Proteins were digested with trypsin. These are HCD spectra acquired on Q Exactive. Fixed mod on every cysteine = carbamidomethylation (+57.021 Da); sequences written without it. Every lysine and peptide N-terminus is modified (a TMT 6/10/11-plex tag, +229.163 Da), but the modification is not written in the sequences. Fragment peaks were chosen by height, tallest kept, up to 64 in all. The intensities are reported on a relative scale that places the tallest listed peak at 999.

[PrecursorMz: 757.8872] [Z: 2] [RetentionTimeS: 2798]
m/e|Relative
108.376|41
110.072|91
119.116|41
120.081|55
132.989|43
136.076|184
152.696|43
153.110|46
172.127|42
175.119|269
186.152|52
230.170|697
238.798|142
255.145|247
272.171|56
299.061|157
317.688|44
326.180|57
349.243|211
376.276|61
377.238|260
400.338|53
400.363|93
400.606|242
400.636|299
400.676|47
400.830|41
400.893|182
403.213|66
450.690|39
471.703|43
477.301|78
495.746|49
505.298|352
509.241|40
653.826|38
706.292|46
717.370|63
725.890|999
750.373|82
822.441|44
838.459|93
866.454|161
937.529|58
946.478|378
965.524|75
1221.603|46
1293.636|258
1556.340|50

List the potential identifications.
  FQPTYVM[Oxidation]MPR, 90%
  FQPTYVMM[Oxidation]PR, 5%
Same sequence; the site is what is uncertain.

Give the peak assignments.
y1 at 175.119, y2 at 272.171, y3 at 403.213, b1 at 377.238, b2 at 505.298, b5 at 866.454, b6 at 965.524, y2-NH3 at 255.145, y8-CH4SO at 946.478, a1 at 349.243, a2 at 477.301, a6 at 937.529, parent-CH4SO 2+ at 725.890, imm F at 120.081, imm Y at 136.076, intact tag at 230.170

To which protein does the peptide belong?
Plasma protease C1 inhibitor (Serping1, Q6P734), residues 395 to 404.

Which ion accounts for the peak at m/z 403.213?
The ion at m/z 403.213 is y3, corresponding to the last 3 residues (MPR), charge 1+.

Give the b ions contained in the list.
b1, b2, b5 and b6.